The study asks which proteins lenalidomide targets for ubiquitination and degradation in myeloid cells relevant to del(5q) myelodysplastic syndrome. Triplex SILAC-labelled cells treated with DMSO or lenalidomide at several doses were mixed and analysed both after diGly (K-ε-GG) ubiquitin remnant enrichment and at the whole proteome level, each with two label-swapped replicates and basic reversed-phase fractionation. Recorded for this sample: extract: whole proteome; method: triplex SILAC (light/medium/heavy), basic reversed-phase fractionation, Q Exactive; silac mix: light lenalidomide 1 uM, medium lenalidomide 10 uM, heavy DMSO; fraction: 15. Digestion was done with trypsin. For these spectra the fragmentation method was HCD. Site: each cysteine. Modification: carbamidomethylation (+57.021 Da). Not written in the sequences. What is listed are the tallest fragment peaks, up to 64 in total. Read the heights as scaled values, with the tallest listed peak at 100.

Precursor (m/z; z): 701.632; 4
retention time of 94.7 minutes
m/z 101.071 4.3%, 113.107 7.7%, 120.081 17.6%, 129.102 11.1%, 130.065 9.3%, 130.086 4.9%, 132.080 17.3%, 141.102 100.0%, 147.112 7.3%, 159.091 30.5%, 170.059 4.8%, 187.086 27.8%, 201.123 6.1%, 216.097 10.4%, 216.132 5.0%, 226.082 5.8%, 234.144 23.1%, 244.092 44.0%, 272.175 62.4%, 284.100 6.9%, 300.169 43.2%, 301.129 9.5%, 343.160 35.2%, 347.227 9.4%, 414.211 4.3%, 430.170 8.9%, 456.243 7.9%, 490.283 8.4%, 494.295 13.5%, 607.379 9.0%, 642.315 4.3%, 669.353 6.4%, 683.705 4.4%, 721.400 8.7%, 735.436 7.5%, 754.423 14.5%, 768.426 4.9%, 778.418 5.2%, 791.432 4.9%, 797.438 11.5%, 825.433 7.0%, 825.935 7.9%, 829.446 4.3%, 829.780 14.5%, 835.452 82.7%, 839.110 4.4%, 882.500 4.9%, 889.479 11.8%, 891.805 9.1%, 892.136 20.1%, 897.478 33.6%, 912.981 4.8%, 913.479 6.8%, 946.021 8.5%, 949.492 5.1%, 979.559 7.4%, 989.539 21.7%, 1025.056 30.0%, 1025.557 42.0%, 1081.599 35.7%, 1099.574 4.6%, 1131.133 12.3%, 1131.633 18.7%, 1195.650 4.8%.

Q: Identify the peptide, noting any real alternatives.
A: LWNEVLASLKDRPASGSPFQLFLSK, almost certain

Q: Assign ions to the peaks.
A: [(101.071, "imm Q"), (120.081, "imm F"), (129.102, "y1-H2O"), (130.086, "y1-NH3"), (147.112, "y1"), (159.091, "imm W"), (201.123, "internal-SL"), (216.097, "internal-ASG"), (216.132, "y2-H2O"), (226.082, "internal-NE-H2O"), (234.144, "y2"), (244.092, "internal-NE"), (272.175, "a2"), (300.169, "b2"), (301.129, "internal-WN"), (343.160, "internal-NEV"), (347.227, "y3"), (414.211, "b3"), (430.170, "internal-WNE"), (456.243, "internal-NEVL"), (490.283, "y8^2"), (494.295, "y4"), (607.379, "y5"), (642.315, "b5"), (683.705, "y19^3"), (721.400, "y20^3"), (735.436, "y6"), (754.423, "y21^3"), (797.438, "b14^2"), (825.433, "y15^2"), (825.935, "y15^2 13C"), (835.452, "y23^3"), (882.500, "y7"), (889.479, "y16^2"), (897.478, "y24^3"), (912.981, "b17^2"), (913.479, "b8"), (946.021, "y17^2"), (979.559, "y8"), (989.539, "y18^2"), (1025.056, "y19^2"), (1025.557, "y19^2 13C"), (1081.599, "y20^2"), (1131.133, "y21^2"), (1131.633, "y21^2 13C"), (1195.650, "y22^2")]

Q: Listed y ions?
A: y1, y2, y3, y4, y5, y6, y7, y8, y15, y16, y17, y18, y19, y20, y21, y22, y23 and y24.

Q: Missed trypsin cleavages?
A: After K10; 1 in total.

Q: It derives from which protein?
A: E3 ubiquitin-protein ligase UHRF1 (UHRF1, Q96T88), residues 693 to 717.

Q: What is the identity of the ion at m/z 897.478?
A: m/z 897.478 = y24^3; the last 24 residues (WNEVLASLKDRPASGSPFQLFLSK), charge 3+.